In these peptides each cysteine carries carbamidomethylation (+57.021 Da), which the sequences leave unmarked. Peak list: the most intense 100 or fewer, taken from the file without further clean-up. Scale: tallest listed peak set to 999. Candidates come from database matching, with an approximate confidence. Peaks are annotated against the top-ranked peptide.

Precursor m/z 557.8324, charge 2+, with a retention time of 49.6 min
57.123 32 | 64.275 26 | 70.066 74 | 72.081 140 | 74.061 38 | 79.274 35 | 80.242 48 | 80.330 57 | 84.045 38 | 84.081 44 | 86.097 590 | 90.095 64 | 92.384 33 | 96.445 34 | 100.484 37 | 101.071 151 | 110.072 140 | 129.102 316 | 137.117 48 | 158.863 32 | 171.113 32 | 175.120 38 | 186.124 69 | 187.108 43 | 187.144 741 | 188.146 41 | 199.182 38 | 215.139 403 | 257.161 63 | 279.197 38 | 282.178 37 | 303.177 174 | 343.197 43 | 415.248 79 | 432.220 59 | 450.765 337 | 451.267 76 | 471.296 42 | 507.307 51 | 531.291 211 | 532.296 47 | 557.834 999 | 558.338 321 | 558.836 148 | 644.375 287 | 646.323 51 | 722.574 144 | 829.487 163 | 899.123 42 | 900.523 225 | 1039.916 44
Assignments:
175.12: y1+
303.18: y2+
432.22: y3+
531.29: y4+
644.38: y5+
829.49: y7+
415.25: y7++
900.52: y8+
450.77: y8++
507.31: y9++
215.14: b2+
343.20: b4+
471.30: b5+
74.06: a1+
187.14: a2+
557.83: prec++
186.12: internal GK
257.16: internal AGK
72.08: imm. V
84.05: imm. E-H2O
84.08: imm. K-NH3
86.10: imm. L/I
101.07: imm. Q
188.15: a2+ iso1
451.27: y8++ iso1
532.30: y4+ iso1
558.34: prec++ iso1
558.84: prec++ iso2
Assignment: TLAGKLVEQR
Confidence: very strong, 99%
PTMs: none | Elemental formula: C48H87N15O15 | Calculated mass: 1113.6506 Da | Error: -0.3 ppm | Intensity explained: 80% | Protein match: Elongator complex protein 1 (ELP1, O95163) | Position in protein: 1051-1060 | Organism: Homo sapiens | Neutral mass: 1113.650 Da | Residues whose order the peaks leave open: none

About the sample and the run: Sample species: Homo sapiens. Sample conditions: strain: U2OS; material: cells; method: SILAC labelling, Q Exactive. Proteins were proteolysed with trypsin. For these spectra the fragmentation method was HCD.